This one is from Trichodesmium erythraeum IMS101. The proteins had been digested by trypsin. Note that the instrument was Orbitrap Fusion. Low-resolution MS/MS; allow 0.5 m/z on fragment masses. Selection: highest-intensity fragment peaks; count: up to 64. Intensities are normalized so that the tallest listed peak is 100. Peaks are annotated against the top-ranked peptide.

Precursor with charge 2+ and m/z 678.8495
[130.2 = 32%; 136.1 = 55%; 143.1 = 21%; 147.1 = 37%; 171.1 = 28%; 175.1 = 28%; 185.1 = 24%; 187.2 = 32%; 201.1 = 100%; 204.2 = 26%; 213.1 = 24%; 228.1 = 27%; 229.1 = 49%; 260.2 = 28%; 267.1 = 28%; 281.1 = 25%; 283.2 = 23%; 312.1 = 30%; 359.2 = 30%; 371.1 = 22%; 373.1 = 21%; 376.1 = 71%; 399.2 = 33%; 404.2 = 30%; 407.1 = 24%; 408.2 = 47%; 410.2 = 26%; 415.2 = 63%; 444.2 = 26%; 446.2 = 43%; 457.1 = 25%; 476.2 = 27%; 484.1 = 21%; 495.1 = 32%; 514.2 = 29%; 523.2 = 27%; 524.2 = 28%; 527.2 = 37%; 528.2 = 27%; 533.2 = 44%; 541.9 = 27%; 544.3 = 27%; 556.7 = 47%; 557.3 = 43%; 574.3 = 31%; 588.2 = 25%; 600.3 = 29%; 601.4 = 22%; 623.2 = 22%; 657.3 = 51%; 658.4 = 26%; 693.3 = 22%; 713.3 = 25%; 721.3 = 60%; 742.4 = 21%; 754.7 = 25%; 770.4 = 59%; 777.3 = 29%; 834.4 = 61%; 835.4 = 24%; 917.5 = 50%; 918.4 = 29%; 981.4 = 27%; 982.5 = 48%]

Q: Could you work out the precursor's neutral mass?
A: 1355.684 Da, which is the difference m/z − 1.00728 multiplied by 2.

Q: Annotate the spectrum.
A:
* 147.1 = y(1)
* 260.2 = y(2)
* 359.2 = y(3)
* 446.2 = y(4)
* 574.3 = y(5)
* 721.3 = y(6)
* 834.4 = y(7)
* 229.1 = b(2)
* 376.1 = b(3)
* 523.2 = b(4)
* 201.1 = a(2)
* 495.1 = a(4)
* 981.4 = b(8)-NH3 or y(8)
* 835.4 = y(7) isotope

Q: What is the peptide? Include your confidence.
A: DLM[+15.9949]FLM[+15.9949]QSVIK
Match confidence: almost certain
Runners-up: none

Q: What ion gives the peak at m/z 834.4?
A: mz=834.4; ion=y(7); description=the last 7 residues (LMQSVIK), charge 1+